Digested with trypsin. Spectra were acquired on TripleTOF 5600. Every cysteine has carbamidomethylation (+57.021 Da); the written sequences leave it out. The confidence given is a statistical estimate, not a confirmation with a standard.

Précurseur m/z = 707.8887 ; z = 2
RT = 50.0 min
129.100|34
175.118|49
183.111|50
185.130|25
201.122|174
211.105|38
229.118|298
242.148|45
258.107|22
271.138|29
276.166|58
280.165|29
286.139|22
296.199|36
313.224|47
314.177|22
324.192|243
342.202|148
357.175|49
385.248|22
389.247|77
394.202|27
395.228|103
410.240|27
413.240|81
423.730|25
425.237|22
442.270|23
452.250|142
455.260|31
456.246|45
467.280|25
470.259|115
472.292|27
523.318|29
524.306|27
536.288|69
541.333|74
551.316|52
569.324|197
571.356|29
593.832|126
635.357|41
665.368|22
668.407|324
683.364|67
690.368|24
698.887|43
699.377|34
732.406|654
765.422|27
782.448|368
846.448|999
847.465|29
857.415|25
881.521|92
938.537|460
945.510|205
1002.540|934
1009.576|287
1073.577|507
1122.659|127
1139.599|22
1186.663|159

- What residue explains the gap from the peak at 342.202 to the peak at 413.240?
  Spacing 71.038 -> alanine (A), residue mass 71.037.

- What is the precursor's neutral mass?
  With 1.00728 as the proton mass, (m/z − 1.00728) × 2 = 1413.763 Da.

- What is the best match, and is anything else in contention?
  * EVLAGVNPVM(ox)ITR - 99%

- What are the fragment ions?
    175.12 y1 +R
  276.17 y2 +T
  389.25 y3 +I
  536.29 y4 +M(ox)
  635.36 y5 +V
  732.41 y6 +P
  846.45 y7 +N
  423.73 y7++
  945.51 y8 +V
  1002.54 y9 +G
  1073.58 y10 +A
  1186.66 y11 +L
  593.83 y11++
  229.12 b2 +EV
  342.20 b3 +L
  413.24 b4 +A
  470.26 b5 +G
  569.32 b6 +V
  683.36 b7 +N
  1139.60 b11
  571.36 y5-CH4SO
  668.41 y6-CH4SO
  782.45 y7-CH4SO
  881.52 y8-CH4SO
  938.54 y9-CH4SO
  1009.58 y10-CH4SO
  1122.66 y11-CH4SO
  211.11 b2-H2O
  324.19 b3-H2O
  395.23 b4-H2O
  452.25 b5-H2O
  551.32 b6-H2O
  665.37 b7-H2O
  201.12 a2
  541.33 a6
  698.89 precursor-H2O++
  699.38 precursor-NH3++
  242.15 LAG internal
  271.14 GVN internal
  410.24 VNPV internal

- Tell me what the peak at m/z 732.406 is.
  m/z 732.406 is labelled y6, which refers to the last 6 residues (PVMITR), charge 1+.

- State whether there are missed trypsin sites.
  None.